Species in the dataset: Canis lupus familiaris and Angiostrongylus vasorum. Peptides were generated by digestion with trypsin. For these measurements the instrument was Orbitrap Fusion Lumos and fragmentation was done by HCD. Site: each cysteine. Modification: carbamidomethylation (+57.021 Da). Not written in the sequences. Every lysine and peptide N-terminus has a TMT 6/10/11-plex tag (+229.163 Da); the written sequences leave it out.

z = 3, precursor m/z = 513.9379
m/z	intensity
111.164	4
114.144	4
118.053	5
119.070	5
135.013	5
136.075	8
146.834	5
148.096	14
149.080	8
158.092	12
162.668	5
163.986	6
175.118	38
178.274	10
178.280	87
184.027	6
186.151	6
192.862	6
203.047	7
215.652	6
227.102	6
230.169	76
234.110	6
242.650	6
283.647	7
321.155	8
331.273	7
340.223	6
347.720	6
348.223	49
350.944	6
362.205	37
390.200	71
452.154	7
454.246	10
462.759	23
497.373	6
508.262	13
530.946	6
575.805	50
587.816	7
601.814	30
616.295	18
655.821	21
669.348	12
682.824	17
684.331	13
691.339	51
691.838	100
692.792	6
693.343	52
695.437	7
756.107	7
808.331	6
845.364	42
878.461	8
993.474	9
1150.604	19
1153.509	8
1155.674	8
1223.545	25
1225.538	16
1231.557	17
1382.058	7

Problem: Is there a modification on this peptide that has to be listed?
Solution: No.

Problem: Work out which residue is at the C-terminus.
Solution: Residue: arginine (R).

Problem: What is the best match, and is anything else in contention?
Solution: CPENDKYR (confidence 0.90)

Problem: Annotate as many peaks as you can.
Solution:
imm Y 136.075
y1-17 158.092
y1 175.118
cleaved tag 230.169
y2-17 321.155
y3(2+) 348.223
a1 362.205
b1 390.200
y5-17(2+) 454.246
y5(2+) 462.759
prec-17(3+) 508.262
y7(2+) 575.805
b6(2+) 601.814
b3 616.295
y3 695.437
b5 845.364
y7 1150.604